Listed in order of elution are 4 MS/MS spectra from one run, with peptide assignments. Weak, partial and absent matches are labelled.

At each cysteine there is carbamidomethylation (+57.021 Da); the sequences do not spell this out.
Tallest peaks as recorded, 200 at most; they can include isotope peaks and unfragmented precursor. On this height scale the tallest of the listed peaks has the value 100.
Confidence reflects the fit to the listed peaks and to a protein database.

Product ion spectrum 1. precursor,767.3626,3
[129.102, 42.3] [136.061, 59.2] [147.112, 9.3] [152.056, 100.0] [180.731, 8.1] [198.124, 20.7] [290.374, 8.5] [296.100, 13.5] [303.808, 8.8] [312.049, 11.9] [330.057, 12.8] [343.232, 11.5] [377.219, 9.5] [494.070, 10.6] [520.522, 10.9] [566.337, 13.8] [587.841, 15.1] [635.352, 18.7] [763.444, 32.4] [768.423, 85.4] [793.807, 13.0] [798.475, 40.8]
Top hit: KS(ph)PSGPVKS(ph)PPLS(ph)PVGTTPVK
Confidence: highly likely
Calculated monoisotopic mass: 2299.0667 Da | Protein's organism: Homo sapiens | Precursor neutral mass: 2299.066 Da
Matched peaks:
mz,ion
129.10,y1-H2O
147.11,y1
198.12,b2-H3PO4
296.10,b2
343.23,y3
587.84,y12-H3PO4++
635.35,b7-H3PO4
763.44,b8-H3PO4
798.48,y8

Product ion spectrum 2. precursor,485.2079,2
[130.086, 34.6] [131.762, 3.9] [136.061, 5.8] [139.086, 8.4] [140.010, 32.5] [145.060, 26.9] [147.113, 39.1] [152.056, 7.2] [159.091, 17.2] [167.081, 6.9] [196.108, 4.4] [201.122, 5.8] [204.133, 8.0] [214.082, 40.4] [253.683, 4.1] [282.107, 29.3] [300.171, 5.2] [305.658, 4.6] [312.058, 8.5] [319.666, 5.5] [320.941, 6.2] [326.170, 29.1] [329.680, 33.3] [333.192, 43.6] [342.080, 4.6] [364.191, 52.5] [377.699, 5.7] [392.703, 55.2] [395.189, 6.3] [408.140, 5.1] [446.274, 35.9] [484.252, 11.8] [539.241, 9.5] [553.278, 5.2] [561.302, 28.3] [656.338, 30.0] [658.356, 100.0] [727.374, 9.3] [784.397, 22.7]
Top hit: SGS(ph)PDLWK
Confidence: almost certain
Calculated monoisotopic mass: 968.4005 Da | Protein's organism: Homo sapiens | Precursor neutral mass: 968.401 Da | Peptide ends: one end was not made by the enzyme
Matched peaks:
mz,ion
130.09,y1-NH3
145.06,b2
147.11,y1
159.09,imm(W)
214.08,b3-H3PO4
300.17,internal LW
312.06,b3
326.17,internal PDL
329.68,y5++
333.19,y2
364.19,y6-H3PO4++
392.70,y7-H3PO4++
446.27,y3
539.24,b6-H3PO4
561.30,y4
658.36,y5
727.37,y6-H3PO4
784.40,y7-H3PO4

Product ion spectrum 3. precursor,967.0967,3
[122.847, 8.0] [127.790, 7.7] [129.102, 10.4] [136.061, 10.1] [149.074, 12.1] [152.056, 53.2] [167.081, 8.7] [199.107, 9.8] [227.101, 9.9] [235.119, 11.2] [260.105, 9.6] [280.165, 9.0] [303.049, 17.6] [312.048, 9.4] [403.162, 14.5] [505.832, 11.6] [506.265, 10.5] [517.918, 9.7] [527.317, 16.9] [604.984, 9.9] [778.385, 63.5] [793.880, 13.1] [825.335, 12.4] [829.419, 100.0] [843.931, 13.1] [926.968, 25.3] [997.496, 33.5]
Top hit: MQNGFGSPEPSLPGTPHS(ph)PAPPSGGTWK at M+1
Confidence: less likely
Next best: MQNGFGSPEPSLPGT(ph)PHSPAPPSGGTWK at M+1 - less likely
The site of the modification is ambiguous.
Precursor neutral mass: 2898.268 Da (M+1 peak)
Matched peaks, taking the likeliest candidate:
mz,ion
129.10,y1-H2O
199.11,internal TP
227.10,internal PE
235.12,internal PH
260.11,b2
778.39,y16-H3PO4++
829.42,y8
926.97,y19-H3PO4++
997.50,y10

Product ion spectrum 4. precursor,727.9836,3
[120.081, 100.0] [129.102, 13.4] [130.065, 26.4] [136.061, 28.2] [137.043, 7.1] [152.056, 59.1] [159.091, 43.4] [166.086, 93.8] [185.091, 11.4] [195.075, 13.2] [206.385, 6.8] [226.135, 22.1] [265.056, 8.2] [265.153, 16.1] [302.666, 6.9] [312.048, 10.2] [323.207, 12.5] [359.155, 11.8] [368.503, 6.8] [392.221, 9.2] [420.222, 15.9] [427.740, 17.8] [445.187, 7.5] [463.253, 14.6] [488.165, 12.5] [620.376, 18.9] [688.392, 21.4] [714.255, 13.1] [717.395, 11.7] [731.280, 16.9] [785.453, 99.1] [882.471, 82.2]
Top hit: DKDDQEWES(ph)PSPPKPTVF
Confidence: about even
Next best: DKDDQEWESPS(ph)PPKPTVF - about even
The site of the modification is ambiguous.
Protein's organism: Homo sapiens | Precursor neutral mass: 2180.929 Da
Matched peaks, taking the likeliest candidate:
mz,ion
120.08,imm(F)
159.09,imm(W)
166.09,y1
185.09,internal PS
265.06,internal S(ph)P
265.15,y2
323.21,internal PPK
359.16,b3
427.74,y8-H2O++
463.25,y4
620.38,internal PPKPTV
688.39,y6
714.26,b6-NH3
731.28,b6
785.45,y7

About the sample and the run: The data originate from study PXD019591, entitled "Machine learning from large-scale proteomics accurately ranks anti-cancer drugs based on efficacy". The sample was prepared from Homo sapiens. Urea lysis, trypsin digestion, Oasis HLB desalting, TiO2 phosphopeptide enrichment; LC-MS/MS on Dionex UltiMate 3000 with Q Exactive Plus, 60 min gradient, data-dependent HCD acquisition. Conditions of this sample: material: cancer cell line. The enzyme used for digestion was trypsin. Source instrument: Q Exactive Plus.